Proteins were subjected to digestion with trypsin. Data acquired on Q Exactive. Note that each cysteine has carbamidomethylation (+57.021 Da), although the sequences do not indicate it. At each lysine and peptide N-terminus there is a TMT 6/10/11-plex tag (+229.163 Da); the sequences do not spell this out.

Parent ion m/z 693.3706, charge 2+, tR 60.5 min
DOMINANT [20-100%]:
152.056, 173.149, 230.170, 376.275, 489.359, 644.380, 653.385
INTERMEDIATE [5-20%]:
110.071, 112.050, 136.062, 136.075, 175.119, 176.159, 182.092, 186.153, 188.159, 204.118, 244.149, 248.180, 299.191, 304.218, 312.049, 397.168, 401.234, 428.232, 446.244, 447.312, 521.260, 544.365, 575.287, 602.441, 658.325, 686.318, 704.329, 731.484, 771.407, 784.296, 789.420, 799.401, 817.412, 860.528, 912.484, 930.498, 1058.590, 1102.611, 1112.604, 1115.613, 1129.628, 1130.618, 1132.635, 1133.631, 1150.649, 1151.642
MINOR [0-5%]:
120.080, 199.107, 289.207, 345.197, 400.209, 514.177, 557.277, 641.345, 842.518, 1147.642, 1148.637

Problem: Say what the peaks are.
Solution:
376.275  y(1) +K
489.359  y(2) +I
602.441  y(3) +I
731.484  y(4) +E
860.528  y(5) +E
397.168  b(1) +S[Phospho]
784.296  b(4) +EEE
842.518  y(5)-H2O
428.232  b(2)-H3PO4
557.277  b(3)-H3PO4
686.318  b(4)-H3PO4
799.401  b(5)-H3PO4
912.484  b(6)-H3PO4
644.380  p-H3PO4 2+
230.170  whole tag

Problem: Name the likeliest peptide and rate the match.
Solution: S[Phospho]EEEIIK
Match probability: 99%

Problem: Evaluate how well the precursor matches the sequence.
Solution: The mass error is +0.7 ppm, as the calculated m/z is 693.3701.

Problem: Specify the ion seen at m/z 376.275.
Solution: m/z 376.275 is labelled y(1), which refers to the last residue (K), charge 1+.

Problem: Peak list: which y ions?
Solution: y1, y2, y3, y4 and y5.